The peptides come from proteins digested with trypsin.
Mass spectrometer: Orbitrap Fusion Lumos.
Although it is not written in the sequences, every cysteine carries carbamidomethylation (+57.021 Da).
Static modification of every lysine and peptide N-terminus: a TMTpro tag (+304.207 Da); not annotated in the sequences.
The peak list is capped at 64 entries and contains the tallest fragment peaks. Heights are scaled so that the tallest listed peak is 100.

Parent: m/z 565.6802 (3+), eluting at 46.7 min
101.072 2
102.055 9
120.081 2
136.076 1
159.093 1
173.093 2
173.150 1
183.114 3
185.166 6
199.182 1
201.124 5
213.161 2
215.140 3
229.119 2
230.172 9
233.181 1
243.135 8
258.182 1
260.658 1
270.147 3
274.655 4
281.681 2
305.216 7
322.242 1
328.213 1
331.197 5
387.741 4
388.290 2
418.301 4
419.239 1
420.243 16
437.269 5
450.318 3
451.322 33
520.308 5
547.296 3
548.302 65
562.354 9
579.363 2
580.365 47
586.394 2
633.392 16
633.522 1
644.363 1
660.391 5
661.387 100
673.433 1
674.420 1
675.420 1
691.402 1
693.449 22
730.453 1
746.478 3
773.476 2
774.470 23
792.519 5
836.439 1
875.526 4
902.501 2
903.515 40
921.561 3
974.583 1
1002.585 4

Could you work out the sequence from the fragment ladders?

The neutral mass is 1694.019 Da for the 3+ precursor at m/z 565.6802.

y series read C-terminus first; origin at water plus a proton (19.018):
y1 451.322: +432.304 = K(+304.21)
y2 580.365: +129.043 = E
y3 693.449: +113.084 = L/I
y4 792.519: +99.070 = V
y5 921.561: +129.042 = E
Last y ion to whole peptide (MH+): 773.47 = an unread stretch

Here is the b series, read from the N-terminus and starting from a proton (1.007):
b1 420.243: +419.236 = D with the terminal +304.21
b2 548.302: +128.059 = Q
b3 661.387: +113.085 = L/I
b4 774.470: +113.083 = L/I
b5 903.515: +129.045 = E
b6 1002.585: +99.070 = V
Delta mass, final b ion to full peptide (MH+ minus water): 674.43 = an unread stretch

matched_peptide = DQLIEVIEK; calculated_mass = 1694.011 Da. These steps cannot tell L from I.

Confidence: confident
Explained peaks:
mz,ion
451.322,y1 +K
580.365,y2 +E
693.449,y3 +I
792.519,y4 +V
921.561,y5 +E
420.243,b1 +D
548.302,b2 +Q
661.387,b3 +L
774.470,b4 +I
903.515,b5 +E
1002.585,b6 +V
562.354,y2-H2O
281.681,y2-H2O²⁺
644.363,b3-NH3
520.308,a2
633.392,a3
746.478,a4
974.583,a6
185.166,int VI-CO
201.124,int EV-CO
213.161,int VI
215.140,int IE-CO
229.119,int EV
243.135,int IE
101.072,Imm-Q
102.055,Imm-E
305.216,tag ion